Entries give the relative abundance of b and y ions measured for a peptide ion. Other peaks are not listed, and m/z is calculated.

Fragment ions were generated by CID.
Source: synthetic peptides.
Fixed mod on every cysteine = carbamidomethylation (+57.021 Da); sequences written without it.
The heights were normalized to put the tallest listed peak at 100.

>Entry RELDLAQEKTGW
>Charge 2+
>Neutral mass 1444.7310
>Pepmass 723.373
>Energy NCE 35
205.097 (2%) (y1)
262.119 (3%) (y2)
286.151 (3%) (b2)
349.695 (2%) (b6^2+)
363.166 (7%) (y3)
399.235 (6%) (b3)
410.203 (1%) (y7^2+)
413.725 (1%) (b7^2+)
478.246 (2%) (b8^2+)
491.261 (21%) (y4)
514.262 (100%) (b4)
524.259 (1%) (y9^2+)
542.293 (6%) (b9^2+)
592.817 (76%) (b10^2+)
620.304 (17%) (y5)
621.328 (44%) (b11^2+)
627.346 (30%) (b5)
645.322 (1%) (y11^2+)
698.383 (44%) (b6)
748.362 (4%) (y6)
819.400 (10%) (y7)
826.442 (59%) (b7)
932.484 (47%) (y8)
955.484 (75%) (b8)
1047.510 (2%) (y9)
1083.579 (53%) (b9)
1160.595 (2%) (y10)
1184.627 (1%) (b10)
1241.648 (1%) (b11)
1289.637 (1%) (y11)
END

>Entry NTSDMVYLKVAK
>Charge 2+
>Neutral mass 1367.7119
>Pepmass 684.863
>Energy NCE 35
216.098 (20%) (b2)
218.150 (8%) (y2)
303.130 (3%) (b3)
317.218 (20%) (y3)
361.234 (1%) (y6^2+)
410.768 (2%) (y7^2+)
418.157 (16%) (b4)
445.313 (24%) (y4)
476.288 (8%) (y8^2+)
533.802 (11%) (y9^2+)
549.197 (48%) (b5)
558.397 (26%) (y5)
576.292 (8%) (b10^2+)
577.318 (88%) (y10^2+)
611.810 (11%) (b11^2+)
627.842 (62%) (y11^2+)
648.266 (25%) (b6)
721.461 (100%) (y6)
811.329 (10%) (b7)
820.529 (58%) (y7)
924.413 (12%) (b8)
951.570 (53%) (y8)
1052.508 (11%) (b9)
1066.597 (52%) (y9)
1151.577 (25%) (b10)
1153.629 (95%) (y10)
1222.614 (27%) (b11)
1254.676 (2%) (y11)
END

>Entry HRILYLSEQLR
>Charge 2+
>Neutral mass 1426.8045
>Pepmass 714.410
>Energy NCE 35
288.203 (6%) (y2)
294.167 (20%) (b2)
342.203 (9%) (b5^2+)
373.214 (8%) (y6^2+)
398.745 (8%) (b6^2+)
407.251 (5%) (b3)
416.262 (30%) (y3)
442.261 (7%) (b7^2+)
506.782 (8%) (b8^2+)
511.287 (2%) (y8^2+)
520.335 (24%) (b4)
545.304 (8%) (y4)
570.812 (36%) (b9^2+)
627.354 (17%) (b10^2+)
632.336 (27%) (y5)
645.880 (33%) (y10^2+)
683.399 (58%) (b5)
745.420 (23%) (y6)
796.483 (23%) (b6)
883.515 (9%) (b7)
908.484 (41%) (y7)
1012.557 (47%) (b8)
1021.568 (43%) (y8)
1134.652 (100%) (y9)
1140.616 (19%) (b9)
1253.700 (54%) (b10)
1290.753 (1%) (y10)
END

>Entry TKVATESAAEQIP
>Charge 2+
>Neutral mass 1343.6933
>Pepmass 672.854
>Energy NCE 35
229.155 (2%) (y2)
230.150 (3%) (b2)
315.676 (1%) (b6^2+)
329.218 (1%) (b3)
357.213 (1%) (y3)
359.193 (1%) (b7^2+)
400.255 (3%) (b4)
430.230 (1%) (b9^2+)
486.256 (1%) (y4)
494.751 (1%) (b10^2+)
501.303 (3%) (b5)
557.293 (3%) (y5)
558.780 (15%) (b11^2+)
615.322 (100%) (b12^2+)
622.330 (1%) (y12^2+)
628.330 (2%) (y6)
630.346 (5%) (b6)
715.362 (1%) (y7)
717.378 (2%) (b7)
788.415 (3%) (b8)
844.405 (2%) (y8)
859.452 (3%) (b9)
945.452 (1%) (y9)
988.495 (3%) (b10)
1016.490 (1%) (y10)
1115.558 (2%) (y11)
1116.553 (9%) (b11)
1229.637 (23%) (b12)
END

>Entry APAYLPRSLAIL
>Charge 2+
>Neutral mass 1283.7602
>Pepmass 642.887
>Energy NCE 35
240.134 (4%) (b3)
245.186 (6%) (y2)
316.223 (1%) (y3)
403.198 (11%) (b4)
428.737 (1%) (b8^2+)
429.307 (1%) (y4)
516.282 (31%) (b5)
516.339 (31%) (y5)
520.798 (61%) (b10^2+)
523.324 (1%) (y9^2+)
558.842 (1%) (y10^2+)
577.340 (64%) (b11^2+)
607.369 (23%) (y11^2+)
613.334 (2%) (b6)
672.440 (2%) (y6)
769.436 (100%) (b7)
769.493 (100%) (y7)
856.468 (2%) (b8)
882.577 (31%) (y8)
969.552 (15%) (b9)
1040.589 (42%) (b10)
1045.641 (15%) (y9)
1116.678 (14%) (y10)
1153.673 (7%) (b11)
1213.730 (1%) (y11)
END

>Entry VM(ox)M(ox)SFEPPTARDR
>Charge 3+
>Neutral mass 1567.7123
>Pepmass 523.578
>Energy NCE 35
175.119 (8%) (y1)
247.111 (8%) (b2)
259.146 (2%) (y4^2+)
290.146 (2%) (y2)
309.670 (1%) (y5^2+)
358.196 (4%) (y6^2+)
394.146 (5%) (b3)
406.722 (40%) (y7^2+)
446.247 (3%) (y3)
471.244 (8%) (y8^2+)
481.179 (9%) (b4)
517.284 (37%) (y4)
544.778 (12%) (y9^2+)
588.294 (33%) (y10^2+)
618.332 (8%) (y5)
628.247 (6%) (b5)
640.294 (4%) (b11^2+)
661.812 (100%) (y11^2+)
697.808 (9%) (b12^2+)
715.385 (4%) (y6)
735.329 (12%) (y12^2+)
757.290 (10%) (b6)
812.437 (3%) (y7)
854.342 (3%) (b7)
941.480 (1%) (y8)
1052.443 (1%) (b9)
END

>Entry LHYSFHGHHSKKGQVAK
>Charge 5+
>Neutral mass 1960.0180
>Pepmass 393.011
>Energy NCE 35
147.113 (5%) (y1)
159.113 (1%) (y3^2+)
210.803 (1%) (y6^3+)
218.150 (3%) (y2)
223.142 (20%) (y4^2+)
251.126 (97%) (b4^2+)
251.150 (97%) (b2)
253.501 (1%) (y7^3+)
262.462 (1%) (b6^3+)
282.512 (24%) (y8^3+)
315.700 (7%) (y6^2+)
317.218 (6%) (y3)
324.661 (28%) (b5^2+)
327.156 (2%) (b8^3+)
328.198 (100%) (y9^3+)
372.842 (15%) (b9^3+)
373.884 (9%) (y10^3+)
379.748 (20%) (y7^2+)
392.891 (1%) (y11^3+)
393.190 (1%) (b6^2+)
401.853 (8%) (b10^3+)
414.214 (8%) (b3)
421.701 (4%) (b7^2+)
423.264 (32%) (y8^2+)
445.277 (2%) (y4)
487.250 (22%) (b12^3+)
487.600 (22%) (y13^3+)
490.230 (48%) (b8^2+)
491.793 (20%) (y9^2+)
501.246 (9%) (b4)
502.298 (19%) (y5)
506.257 (3%) (b13^3+)
516.611 (53%) (y14^3+)
548.943 (2%) (b14^3+)
558.760 (12%) (b9^2+)
560.323 (3%) (y10^2+)
570.966 (13%) (y15^3+)
581.966 (2%) (b15^3+)
588.833 (9%) (y11^2+)
602.276 (1%) (b10^2+)
605.645 (1%) (b16^3+)
616.652 (1%) (y16^3+)
630.393 (18%) (y6)
648.314 (7%) (b5)
657.363 (3%) (y12^2+)
666.323 (1%) (b11^2+)
730.371 (2%) (b12^2+)
758.488 (1%) (y7)
774.413 (1%) (y14^2+)
785.373 (1%) (b6)
842.394 (2%) (b7)
845.520 (1%) (y8)
979.453 (1%) (b8)
982.579 (1%) (y9)
END

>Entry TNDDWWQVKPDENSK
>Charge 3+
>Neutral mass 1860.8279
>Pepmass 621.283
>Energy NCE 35
216.098 (5%) (b2)
234.145 (1%) (y2)
239.119 (1%) (y4^2+)
331.125 (3%) (b3)
345.159 (3%) (y6^2+)
348.188 (1%) (y3)
409.206 (8%) (y7^2+)
446.152 (3%) (b4)
458.740 (3%) (y8^2+)
477.230 (4%) (y4)
522.770 (5%) (y9^2+)
587.270 (4%) (b9^2+)
592.257 (1%) (y5)
632.231 (1%) (b5)
689.310 (18%) (y6)
693.310 (1%) (b11^2+)
708.849 (16%) (y11^2+)
757.831 (1%) (b12^2+)
766.362 (28%) (y12^2+)
814.852 (2%) (b13^2+)
817.405 (4%) (y7)
818.310 (3%) (b6)
823.876 (100%) (y13^2+)
858.368 (1%) (b14^2+)
880.897 (11%) (y14^2+)
916.473 (4%) (y8)
946.369 (1%) (b7)
1044.532 (1%) (y9)
1045.437 (2%) (b8)
1173.532 (1%) (b9)
1230.611 (1%) (y10)
1385.612 (1%) (b11)
END

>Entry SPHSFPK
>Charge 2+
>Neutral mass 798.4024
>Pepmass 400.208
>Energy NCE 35
147.113 (1%) (y1)
185.092 (2%) (b2)
205.095 (1%) (b4^2+)
244.166 (1%) (y2)
278.629 (1%) (b5^2+)
308.166 (100%) (y5^2+)
322.151 (1%) (b3)
327.156 (1%) (b6^2+)
356.692 (3%) (y6^2+)
391.234 (24%) (y3)
409.183 (1%) (b4)
478.266 (3%) (y4)
556.251 (1%) (b5)
615.325 (5%) (y5)
653.304 (1%) (b6)
712.378 (1%) (y6)
END